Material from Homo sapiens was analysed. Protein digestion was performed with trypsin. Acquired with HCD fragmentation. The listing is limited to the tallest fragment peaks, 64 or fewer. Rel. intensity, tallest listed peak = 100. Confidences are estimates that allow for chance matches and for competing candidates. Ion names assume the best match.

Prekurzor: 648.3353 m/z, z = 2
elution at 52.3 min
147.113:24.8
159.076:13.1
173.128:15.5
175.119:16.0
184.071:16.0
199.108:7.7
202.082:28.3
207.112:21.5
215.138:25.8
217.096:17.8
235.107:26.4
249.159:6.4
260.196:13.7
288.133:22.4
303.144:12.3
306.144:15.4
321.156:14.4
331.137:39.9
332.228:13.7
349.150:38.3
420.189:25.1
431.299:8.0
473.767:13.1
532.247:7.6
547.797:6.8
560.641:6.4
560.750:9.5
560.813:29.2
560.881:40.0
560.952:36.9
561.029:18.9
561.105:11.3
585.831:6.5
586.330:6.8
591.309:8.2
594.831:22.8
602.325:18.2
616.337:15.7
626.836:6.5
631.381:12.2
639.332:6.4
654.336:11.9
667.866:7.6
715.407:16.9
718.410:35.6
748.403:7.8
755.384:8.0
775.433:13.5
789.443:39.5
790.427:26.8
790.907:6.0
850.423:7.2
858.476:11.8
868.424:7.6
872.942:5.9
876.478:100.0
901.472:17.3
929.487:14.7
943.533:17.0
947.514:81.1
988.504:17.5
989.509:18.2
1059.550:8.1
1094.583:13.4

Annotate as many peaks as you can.
ion	m/z
y1+	147.113
int. AS	159.076
b2-H2O+	184.071
b2+	202.082
int. SF-CO	207.112
int. SF-H2O	217.096
int. SF	235.107
int. SFA-H2O	288.133
int. SFA	306.144
a3+	321.156
b3-H2O+	331.137
y3+	332.228
b3+	349.150
b4+	420.189
y4+	431.299
y11++	547.797
y12++	591.309
y6+	631.381
prec-H2O++	639.332
y7+	718.410
y8+	789.443
y9+	876.478
y10+	947.514
y11+	1094.583

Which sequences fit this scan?
[+43.0058]-ASFASASAEVGKK - near certain, 99%

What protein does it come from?
Ribosomal RNA-processing protein 8 (RRP8, O43159), residues 79 to 91.